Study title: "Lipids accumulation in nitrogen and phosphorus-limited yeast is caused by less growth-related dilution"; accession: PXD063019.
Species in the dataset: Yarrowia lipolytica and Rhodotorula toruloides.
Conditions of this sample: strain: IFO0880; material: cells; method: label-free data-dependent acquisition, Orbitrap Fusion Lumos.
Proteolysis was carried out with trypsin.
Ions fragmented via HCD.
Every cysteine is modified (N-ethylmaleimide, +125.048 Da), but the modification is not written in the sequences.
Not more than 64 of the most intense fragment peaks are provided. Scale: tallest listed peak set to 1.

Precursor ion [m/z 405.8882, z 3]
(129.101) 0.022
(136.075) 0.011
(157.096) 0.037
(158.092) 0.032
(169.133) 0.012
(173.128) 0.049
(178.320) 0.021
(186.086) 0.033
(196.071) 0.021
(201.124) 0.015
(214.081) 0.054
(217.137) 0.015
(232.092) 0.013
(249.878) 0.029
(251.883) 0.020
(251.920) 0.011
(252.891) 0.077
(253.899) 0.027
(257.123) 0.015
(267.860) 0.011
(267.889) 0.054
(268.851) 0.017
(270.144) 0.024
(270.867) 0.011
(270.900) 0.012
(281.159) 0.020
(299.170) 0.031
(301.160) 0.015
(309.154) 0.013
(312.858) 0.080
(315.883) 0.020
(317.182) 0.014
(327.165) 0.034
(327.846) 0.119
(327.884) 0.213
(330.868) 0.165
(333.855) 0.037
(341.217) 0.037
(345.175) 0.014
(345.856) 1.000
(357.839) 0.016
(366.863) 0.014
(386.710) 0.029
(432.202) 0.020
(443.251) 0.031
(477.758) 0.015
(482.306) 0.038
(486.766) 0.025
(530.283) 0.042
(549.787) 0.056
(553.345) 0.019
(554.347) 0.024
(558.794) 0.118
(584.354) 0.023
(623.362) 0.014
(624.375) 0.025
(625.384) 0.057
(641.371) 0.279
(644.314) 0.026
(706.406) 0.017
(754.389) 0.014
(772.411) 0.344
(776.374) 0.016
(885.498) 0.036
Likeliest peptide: VGSSIMGSRPPK
Confidence: 0.99
Close rivals: none close
Matched intensity: 33%
Bonds covered: 8 of 11
Fragment matches: y3 341.217, y5 584.354, y6 641.371, y7 772.411, y7(2+) 386.710, y8 885.498, y8(2+) 443.251, y9(2+) 486.766, y10(2+) 530.283, y11(2+) 558.794, b2 157.096, y6-H2O 623.362, y9-H2O(2+) 477.758, y11-H2O(2+) 549.787, a2 129.101, int GSS-H2O 214.081, int GSS 232.092, int GSR 301.160, int GSSI 345.175, int MGSR 432.202